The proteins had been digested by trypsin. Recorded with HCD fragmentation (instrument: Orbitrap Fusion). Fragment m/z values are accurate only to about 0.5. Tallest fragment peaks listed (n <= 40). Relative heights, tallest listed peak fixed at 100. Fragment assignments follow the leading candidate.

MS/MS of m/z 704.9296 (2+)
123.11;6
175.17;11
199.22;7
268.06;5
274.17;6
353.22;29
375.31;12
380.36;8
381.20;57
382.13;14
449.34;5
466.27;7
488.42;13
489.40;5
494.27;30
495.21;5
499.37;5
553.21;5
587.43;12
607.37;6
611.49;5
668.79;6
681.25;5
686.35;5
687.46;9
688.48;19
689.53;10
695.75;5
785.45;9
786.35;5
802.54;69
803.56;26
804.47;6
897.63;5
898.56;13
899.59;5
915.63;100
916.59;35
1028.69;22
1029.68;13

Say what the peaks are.
175.17 -> y1; 274.17 -> y2; 375.31 -> y3; 488.42 -> y4; 587.43 -> y5; 688.48 -> y6; 802.54 -> y7; 915.63 -> y8; 1028.69 -> y9; 268.06 -> b3; 381.20 -> b4; 494.27 -> b5; 607.37 -> b6; 785.45 -> y7-NH3; 897.63 -> y8-H2O; 898.56 -> y8-NH3; 449.34 -> y8-H2O^2; 353.22 -> a4; 466.27 -> a5; 382.13 -> b4+i; 489.40 -> y4+i; 495.21 -> b5+i; 689.53 -> y6+i; 786.35 -> y7-NH3+i; 803.56 -> y7+i; 899.59 -> y8-NH3+i; 916.59 -> y8+i; 1029.68 -> y9+i

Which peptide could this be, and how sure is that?
(-17.03)-QGVLLLNTVLTVR - 99%

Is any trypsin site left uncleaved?
There are none.

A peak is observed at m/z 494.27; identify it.
m/z 494.27 corresponds to b5, i.e. the first 5 residues (QGVLL), charge 1+.

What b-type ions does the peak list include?
b3, b4, b5 and b6.